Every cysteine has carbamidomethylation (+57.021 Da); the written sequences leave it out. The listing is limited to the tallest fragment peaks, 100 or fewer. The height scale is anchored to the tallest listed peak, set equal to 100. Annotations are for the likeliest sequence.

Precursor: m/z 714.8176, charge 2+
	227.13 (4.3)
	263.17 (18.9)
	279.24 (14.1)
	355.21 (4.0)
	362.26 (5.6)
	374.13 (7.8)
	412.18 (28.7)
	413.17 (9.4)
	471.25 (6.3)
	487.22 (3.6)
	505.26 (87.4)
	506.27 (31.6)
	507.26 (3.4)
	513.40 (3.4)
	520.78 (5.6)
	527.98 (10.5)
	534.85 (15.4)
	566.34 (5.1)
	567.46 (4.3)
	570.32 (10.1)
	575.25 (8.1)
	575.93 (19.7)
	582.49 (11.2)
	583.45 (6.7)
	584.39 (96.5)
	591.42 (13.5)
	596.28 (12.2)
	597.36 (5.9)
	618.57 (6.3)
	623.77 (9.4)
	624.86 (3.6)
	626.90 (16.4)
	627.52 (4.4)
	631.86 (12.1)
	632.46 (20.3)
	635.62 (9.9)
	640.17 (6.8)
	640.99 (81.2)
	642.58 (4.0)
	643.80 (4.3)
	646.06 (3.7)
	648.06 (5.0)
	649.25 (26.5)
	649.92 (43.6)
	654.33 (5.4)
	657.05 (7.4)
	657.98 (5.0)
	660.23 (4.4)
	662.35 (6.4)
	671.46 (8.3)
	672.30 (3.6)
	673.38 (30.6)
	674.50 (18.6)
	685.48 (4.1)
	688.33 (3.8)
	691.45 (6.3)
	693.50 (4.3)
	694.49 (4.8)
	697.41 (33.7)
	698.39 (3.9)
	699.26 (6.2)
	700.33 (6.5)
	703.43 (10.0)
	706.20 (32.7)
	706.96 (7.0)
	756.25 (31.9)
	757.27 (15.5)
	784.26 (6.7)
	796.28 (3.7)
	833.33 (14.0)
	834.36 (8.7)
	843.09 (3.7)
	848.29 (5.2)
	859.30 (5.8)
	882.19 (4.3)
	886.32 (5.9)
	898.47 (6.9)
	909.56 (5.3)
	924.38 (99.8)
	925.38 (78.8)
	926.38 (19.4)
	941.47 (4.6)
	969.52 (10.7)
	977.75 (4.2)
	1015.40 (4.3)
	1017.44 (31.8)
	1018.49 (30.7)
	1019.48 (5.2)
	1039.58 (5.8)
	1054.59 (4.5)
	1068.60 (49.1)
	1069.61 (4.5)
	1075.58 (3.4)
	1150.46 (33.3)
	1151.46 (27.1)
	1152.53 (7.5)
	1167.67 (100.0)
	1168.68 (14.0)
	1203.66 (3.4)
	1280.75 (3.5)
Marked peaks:
ion	m/z
y2 +FL	279.24
y4 +PE	505.26
y6 +PA	673.38
y7 +C	833.33
y9 +PS	1017.44
b4	412.18
b6 +PS	596.28
b7 +C	756.25
b9 +PA	924.38
b11 +PE	1150.46
y4-H2O	487.22
prec-H2O²⁺	706.20
b4 M+1	413.17
y4 M+1	506.27
b6 M+1	597.36
b7 M+1	757.27
y7 M+1	834.36
b11 M+1	1151.46
Peptide matches:
1) GPPCPSCPAPEFL [high]
Calculated mass: 1427.6214 Da
Mass error: -0.5 ppm
Cleavages seen: 5 of 12
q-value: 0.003
Protein's organism: Homo sapiens
Measured neutral mass: 1427.621 Da
Stretches of unproven order: G1-C4, P5-S6, P8-A9, P10-E11, F12-L13

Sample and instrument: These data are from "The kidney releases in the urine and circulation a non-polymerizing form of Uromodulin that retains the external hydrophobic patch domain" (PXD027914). Taxon: Homo sapiens. Sample details: method: Orbitrap Fusion Lumos, chymotrypsin digest, CID. The proteins underwent chymotrypsin digestion. Fragmentation | CID. Fragment tolerance: 0.5 m/z.